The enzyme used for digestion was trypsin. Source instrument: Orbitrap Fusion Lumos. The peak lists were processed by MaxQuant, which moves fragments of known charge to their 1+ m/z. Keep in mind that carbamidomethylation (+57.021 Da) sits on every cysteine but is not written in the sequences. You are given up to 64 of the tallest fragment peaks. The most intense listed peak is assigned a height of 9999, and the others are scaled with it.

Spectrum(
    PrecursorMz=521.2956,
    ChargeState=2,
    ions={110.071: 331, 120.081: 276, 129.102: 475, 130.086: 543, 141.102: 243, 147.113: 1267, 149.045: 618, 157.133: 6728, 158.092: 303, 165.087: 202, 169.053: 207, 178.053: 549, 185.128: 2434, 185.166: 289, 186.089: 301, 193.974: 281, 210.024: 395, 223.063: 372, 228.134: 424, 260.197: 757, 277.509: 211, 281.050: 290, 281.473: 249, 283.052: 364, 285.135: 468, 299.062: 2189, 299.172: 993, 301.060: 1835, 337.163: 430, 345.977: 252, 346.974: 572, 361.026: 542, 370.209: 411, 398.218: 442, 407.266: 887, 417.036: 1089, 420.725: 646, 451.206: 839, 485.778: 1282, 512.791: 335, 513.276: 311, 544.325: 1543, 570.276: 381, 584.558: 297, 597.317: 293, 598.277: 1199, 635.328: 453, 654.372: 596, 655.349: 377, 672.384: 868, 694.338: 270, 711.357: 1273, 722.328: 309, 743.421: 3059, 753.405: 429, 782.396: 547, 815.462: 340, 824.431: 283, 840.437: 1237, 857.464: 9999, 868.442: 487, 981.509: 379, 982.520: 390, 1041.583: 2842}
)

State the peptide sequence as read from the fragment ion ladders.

Precursor record: m/z 521.2956 | charge 2+ | neutral mass 1040.577 Da.

y series from the C-terminal end, starting value H2O + H+ (19.018):
y1 147.113: +128.095 = K
y2 260.197: +113.084 = L/I
y3 407.266: +147.069 = F
y4 544.325: +137.059 = H
y5 672.384: +128.059 = Q
y6 743.421: +71.037 = A
y7 857.464: +114.043 = N
What is left from the last y ion to MH+: 184.12 = a gap, perhaps A + L/I

From the N-terminus, the b series, with one proton (1.007) as its origin:
b2 185.128: +184.121 = a gap, perhaps A + L/I
b3 299.172: +114.044 = N
b4 370.209: +71.037 = A
b6 635.328: +265.119 = a gap, perhaps H + Q
b7 782.396: +147.068 = F
Delta mass, final b ion to full peptide (MH+ minus water): 241.18 = a gap, perhaps K + L/I

From these steps alone: <184.121>NAQHFLK. Leu and Ile weigh the same, so both are written L.

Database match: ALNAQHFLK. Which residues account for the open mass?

184.121 = AL (calculated 184.121)
The peptide's calculated mass is 1040.577 Da.

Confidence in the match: firm
Explained peaks: y7 at 857.46, a2 at 157.13, y6 at 743.42, precursor at 1041.58, b2 at 185.13, y4 at 544.33, y8^2+ at 485.78, y1 at 147.11, y7-17 at 840.44, b3 at 299.17, y3 at 407.27, y5 at 672.38, internal NAQH at 451.21, y2 at 260.20, y7-17^2+ at 420.73, b7 at 782.40, y1-17 at 130.09, y1-18 at 129.10, internal HF at 285.14, b6 at 635.33, internal HFL at 398.22, internal AQH at 337.16, internal LN at 228.13, b4 at 370.21, H immonium at 110.07, internal NA-28 at 158.09, internal NA at 186.09, F immonium at 120.08